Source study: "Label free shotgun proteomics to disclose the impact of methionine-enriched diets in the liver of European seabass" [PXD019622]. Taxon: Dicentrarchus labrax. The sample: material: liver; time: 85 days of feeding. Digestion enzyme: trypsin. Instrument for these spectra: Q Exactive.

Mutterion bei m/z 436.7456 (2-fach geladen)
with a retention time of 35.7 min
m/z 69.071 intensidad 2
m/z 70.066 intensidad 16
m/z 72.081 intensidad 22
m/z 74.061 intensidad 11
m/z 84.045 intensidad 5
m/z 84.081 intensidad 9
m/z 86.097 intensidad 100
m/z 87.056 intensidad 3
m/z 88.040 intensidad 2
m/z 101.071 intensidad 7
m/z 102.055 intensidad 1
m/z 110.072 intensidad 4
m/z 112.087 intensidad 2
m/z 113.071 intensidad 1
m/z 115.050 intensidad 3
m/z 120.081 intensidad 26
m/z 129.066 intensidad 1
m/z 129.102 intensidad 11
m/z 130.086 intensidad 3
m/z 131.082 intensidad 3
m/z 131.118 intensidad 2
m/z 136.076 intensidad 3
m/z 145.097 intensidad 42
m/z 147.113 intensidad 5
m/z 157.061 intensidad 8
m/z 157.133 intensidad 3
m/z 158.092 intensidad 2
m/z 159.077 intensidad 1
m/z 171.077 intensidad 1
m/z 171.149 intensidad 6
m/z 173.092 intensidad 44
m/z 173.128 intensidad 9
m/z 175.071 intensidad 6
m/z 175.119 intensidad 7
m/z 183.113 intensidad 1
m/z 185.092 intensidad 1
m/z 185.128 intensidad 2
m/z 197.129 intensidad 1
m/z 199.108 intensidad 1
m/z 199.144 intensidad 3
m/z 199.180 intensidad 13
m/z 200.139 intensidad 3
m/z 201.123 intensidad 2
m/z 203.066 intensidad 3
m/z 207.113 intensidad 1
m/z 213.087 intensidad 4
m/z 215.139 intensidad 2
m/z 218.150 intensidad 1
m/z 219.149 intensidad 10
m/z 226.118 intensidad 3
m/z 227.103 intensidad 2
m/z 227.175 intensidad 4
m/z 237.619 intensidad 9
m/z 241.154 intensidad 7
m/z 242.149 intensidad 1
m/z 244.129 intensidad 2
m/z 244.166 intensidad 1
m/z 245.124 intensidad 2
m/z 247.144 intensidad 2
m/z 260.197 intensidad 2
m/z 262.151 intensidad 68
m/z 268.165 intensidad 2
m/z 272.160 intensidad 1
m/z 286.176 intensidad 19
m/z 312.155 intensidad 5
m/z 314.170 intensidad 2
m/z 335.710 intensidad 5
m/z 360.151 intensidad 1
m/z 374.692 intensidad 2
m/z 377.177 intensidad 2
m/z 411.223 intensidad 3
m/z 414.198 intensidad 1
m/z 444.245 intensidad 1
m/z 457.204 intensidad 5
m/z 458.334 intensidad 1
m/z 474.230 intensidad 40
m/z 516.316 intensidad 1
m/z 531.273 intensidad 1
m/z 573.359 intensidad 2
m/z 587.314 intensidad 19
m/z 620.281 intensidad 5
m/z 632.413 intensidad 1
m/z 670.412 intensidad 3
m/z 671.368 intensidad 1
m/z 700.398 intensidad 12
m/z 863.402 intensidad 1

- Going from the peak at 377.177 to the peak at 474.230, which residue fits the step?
  The two peaks differ by 97.053; this matches proline (P), residue mass 97.053.

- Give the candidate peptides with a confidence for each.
  TAILPDSR
Assignment confidence: near certain, 99%

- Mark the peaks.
  70.066 (imm P), 74.061 (a1), 86.097 (imm L/I), 88.040 (imm D), 112.087 (imm R-NH3), 145.097 (a2), 157.133 (internal-AI-CO), 158.092 (y1-NH3), 173.092 (b2), 175.071 (internal-DS-CO), 175.119 (y1), 185.092 (internal-PD-CO), 185.128 (internal-AI), 199.180 (internal-IL-CO), 203.066 (internal-DS), 213.087 (internal-PD), 227.175 (internal-IL), 237.619 (y4 2+), 245.124 (y2-NH3), 262.151 (y2), 268.165 (b3-H2O), 286.176 (b3), 360.151 (y3-NH3), 377.177 (y3), 457.204 (y4-NH3), 474.230 (y4), 587.314 (y5), 700.398 (y6)

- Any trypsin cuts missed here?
  No site was missed.